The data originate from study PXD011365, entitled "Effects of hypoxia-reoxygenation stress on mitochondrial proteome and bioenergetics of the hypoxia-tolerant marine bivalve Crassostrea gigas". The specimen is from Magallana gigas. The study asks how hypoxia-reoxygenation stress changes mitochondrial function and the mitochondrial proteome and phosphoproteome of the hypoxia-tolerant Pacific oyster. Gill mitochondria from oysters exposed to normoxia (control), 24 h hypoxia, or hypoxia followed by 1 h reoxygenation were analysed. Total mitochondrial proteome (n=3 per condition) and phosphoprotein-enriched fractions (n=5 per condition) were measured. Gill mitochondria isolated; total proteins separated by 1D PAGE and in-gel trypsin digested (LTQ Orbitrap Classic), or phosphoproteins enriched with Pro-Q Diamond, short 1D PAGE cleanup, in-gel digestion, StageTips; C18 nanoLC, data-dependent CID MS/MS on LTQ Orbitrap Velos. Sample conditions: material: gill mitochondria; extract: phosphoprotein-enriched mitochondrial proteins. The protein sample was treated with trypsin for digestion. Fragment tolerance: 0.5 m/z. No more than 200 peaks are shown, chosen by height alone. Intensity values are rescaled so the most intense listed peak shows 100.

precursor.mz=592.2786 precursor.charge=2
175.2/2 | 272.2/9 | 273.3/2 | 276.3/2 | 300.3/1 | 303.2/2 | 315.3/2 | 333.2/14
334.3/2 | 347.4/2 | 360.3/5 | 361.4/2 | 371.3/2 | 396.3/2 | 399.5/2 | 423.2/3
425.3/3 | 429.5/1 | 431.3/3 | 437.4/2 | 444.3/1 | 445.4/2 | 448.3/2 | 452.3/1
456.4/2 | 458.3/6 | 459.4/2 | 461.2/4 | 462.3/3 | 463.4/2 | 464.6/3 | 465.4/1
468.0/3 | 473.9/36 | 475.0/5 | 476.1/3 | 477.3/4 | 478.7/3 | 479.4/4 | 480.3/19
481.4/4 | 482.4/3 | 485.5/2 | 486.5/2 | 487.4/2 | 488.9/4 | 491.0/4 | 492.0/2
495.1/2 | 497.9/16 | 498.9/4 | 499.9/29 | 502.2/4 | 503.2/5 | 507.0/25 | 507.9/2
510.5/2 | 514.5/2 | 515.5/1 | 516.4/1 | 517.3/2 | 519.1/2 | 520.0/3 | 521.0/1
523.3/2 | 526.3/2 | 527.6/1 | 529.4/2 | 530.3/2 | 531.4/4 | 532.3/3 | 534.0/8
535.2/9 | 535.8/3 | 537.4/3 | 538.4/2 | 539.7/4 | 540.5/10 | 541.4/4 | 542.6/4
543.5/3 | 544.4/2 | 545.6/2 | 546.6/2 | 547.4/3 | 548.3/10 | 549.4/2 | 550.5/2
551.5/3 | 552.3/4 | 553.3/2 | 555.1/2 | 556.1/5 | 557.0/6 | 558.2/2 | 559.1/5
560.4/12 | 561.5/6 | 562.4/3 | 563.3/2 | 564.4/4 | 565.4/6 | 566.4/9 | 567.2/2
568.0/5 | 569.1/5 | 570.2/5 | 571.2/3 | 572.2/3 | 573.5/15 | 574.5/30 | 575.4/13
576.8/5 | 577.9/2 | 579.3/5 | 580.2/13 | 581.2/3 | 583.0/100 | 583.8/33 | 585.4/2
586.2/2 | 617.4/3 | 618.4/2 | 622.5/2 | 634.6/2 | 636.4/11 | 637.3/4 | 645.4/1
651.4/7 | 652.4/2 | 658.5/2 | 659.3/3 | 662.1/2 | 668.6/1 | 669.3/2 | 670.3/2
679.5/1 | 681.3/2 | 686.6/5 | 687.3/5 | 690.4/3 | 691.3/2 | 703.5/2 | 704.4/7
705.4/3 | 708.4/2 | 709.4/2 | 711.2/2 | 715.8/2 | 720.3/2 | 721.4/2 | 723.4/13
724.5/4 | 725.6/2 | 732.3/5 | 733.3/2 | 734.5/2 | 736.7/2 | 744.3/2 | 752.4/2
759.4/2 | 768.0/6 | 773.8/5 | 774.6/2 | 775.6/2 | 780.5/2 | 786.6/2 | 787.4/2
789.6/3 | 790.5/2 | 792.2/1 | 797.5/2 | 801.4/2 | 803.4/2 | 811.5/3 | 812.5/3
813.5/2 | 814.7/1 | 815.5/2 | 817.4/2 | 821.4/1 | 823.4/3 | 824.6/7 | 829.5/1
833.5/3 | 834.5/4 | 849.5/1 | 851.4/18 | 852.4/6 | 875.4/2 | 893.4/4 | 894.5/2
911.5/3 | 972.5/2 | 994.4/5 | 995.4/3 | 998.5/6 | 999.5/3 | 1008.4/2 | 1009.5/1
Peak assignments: y2+ = 276.3, y4+ = 480.3, y6+ = 636.4, y7+ = 723.4, y9++ = 499.9, y10++ = 535.2, b4+ = 461.2, b5+ = 548.3, b7+ = 704.4, b5-H2O+ = 530.3, y3+ or b3+ = 333.2, b8+ or y8+ = 851.4, parent-H2O++ = 583.0, y4+ M+1 = 481.4, b5+ M+1 = 549.4, y6+ M+1 = 637.3, y7+ M+1 = 724.5
What it could be: {"NAM(ox)QSGVFGTR": 0.99}
Modifications: oxidation on M3
Formula: C48H78N16O17S
Explained intensity: 27%
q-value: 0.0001
Measured neutral mass: 1182.543 Da